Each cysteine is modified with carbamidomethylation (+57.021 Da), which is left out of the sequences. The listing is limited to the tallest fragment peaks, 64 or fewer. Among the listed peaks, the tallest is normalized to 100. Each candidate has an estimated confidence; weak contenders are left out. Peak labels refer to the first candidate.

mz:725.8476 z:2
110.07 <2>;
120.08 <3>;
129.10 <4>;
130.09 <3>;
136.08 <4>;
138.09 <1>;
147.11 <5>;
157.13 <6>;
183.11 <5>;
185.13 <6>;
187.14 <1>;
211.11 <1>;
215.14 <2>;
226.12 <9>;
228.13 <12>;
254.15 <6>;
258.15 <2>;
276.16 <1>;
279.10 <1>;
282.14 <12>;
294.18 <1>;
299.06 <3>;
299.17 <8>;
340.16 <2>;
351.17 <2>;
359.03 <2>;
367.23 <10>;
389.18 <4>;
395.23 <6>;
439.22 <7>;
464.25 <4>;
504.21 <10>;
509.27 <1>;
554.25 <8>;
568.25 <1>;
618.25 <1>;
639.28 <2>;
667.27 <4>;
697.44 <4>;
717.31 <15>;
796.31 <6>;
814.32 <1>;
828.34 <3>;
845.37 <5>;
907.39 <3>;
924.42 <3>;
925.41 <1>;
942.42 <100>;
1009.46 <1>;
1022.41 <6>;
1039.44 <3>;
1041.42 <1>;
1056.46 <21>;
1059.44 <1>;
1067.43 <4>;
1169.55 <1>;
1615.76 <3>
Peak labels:
- 147.11: y1
- 276.16: y2
- 439.22: y3
- 554.25: y4
- 717.31: y5
- 845.37: y6
- 942.42: y7
- 1056.46: y8
- 1169.55: y9
- 211.11: b2
- 282.14: b3
- 395.23: b4
- 509.27: b5
- 129.10: y1-H2O
- 130.09: y1-NH3
- 258.15: y2-H2O
- 828.34: y6-NH3
- 924.42: y7-H2O
- 925.41: y7-NH3
- 1039.44: y8-NH3
- 183.11: a2
- 254.15: a3
- 367.23: a4
- 157.13: int(AL-CO)
- 185.13: int(AL)
- 226.12: int(PQ)
- 228.13: int(LN)
- 279.10: int(YD)
- 299.17: int(ALN)
- 340.16: int(NPQ)
- 389.18: int(PQY)
- 504.21: int(PQYD)
- 667.27: int(PQYDY)
- 796.31: int(PQYDYE)
- 136.08: immonium Y
Putative peptide: [Gln->pyro-Glu]-QVALNPQYDYEK, probability 99%
PTMs: cyclisation to pyroglutamate on the N-terminus; Molecular formula: C66H95N15O22; Calculated mass: 1449.6776 Da; Mass error: +2.1 ppm; Cleavages seen: 10 of 11; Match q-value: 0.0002; Protein match: DUF541 domain-containing protein (SAMN05444388_11433, A0A1M6XYU0); Position in protein: 87-98; Taxon: Flavobacterium johnsoniae; Neutral mass: 1449.681 Da

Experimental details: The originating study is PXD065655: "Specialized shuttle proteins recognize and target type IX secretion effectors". Origin (species): Flavobacterium johnsoniae. Conditions of this sample: strain: CJ1827 (streptomycin-resistant derivative of ATCC 17061); material: cell lysate; medium: Casitone Yeast Extract (CYE); extract: anti-GFP co-immunoprecipitation after DSSO cross-linking. The digestion used trypsin. Instrument: Q Exactive Plus. Note that fragments of known charge are reported as if singly charged.